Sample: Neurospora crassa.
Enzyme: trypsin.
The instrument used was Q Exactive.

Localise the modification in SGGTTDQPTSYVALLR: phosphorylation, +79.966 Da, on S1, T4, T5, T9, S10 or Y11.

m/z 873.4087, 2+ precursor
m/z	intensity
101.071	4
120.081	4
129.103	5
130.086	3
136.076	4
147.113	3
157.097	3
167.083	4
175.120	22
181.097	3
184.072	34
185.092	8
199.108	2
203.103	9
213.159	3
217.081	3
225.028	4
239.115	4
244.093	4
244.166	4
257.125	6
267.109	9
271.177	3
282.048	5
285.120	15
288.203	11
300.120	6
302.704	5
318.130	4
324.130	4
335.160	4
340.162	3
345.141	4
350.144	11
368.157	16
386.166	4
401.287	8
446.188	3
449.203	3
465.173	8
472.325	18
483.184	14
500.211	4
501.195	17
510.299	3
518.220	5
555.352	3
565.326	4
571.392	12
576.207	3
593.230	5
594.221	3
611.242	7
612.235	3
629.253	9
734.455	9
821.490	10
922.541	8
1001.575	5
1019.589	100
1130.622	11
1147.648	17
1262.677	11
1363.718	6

The site of modification is S1; the peptide is S(+79.97)GGTTDQPTSYVALLR. b2 at 225.028 and b3 at 282.048 will fit S1 but will not fit T4. Take b2 at 225.028, b3 at 282.048 and y12 at 1363.718: this evidence fits S1 and not T5. y9 at 1019.589, y10 at 1147.648 and y11 at 1262.677: consistent with S1, not with T9.

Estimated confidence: 95%
Explained peaks: y9 (1019.589) | b3-H3PO4 (184.072) | y1 (175.120) | y4 (472.325) | b6-H3PO4 (501.195) | y10 (1147.648) | b4-H3PO4 (285.120) | y5 (571.392) | y11 (1262.677) | y10-NH3 (1130.622) | y2 (288.203) | y7 (821.490) | internal TT (203.103) | y6 (734.455) | b7-H3PO4 (629.253) | y3 (401.287) | internal TT-H2O (185.092) | y8 (922.541) | y12 (1363.718) | internal TTD-H2O (300.120) | y9-H2O (1001.575) | b3 (282.048) | internal DQ (244.093) | imm. Y (136.076) | b5-H3PO4 (386.166) | internal TTD (318.130) | internal TDQ (345.141) | y10-H2O^2 (565.326) | imm. Q (101.071) | b2 (225.028) | y9^2 (510.299) | internal TD (217.081) | y2-NH3 (271.177) | internal PT-H2O (181.097) | internal TTDQ (446.188) | internal PTSY (449.203) | internal PT (199.108)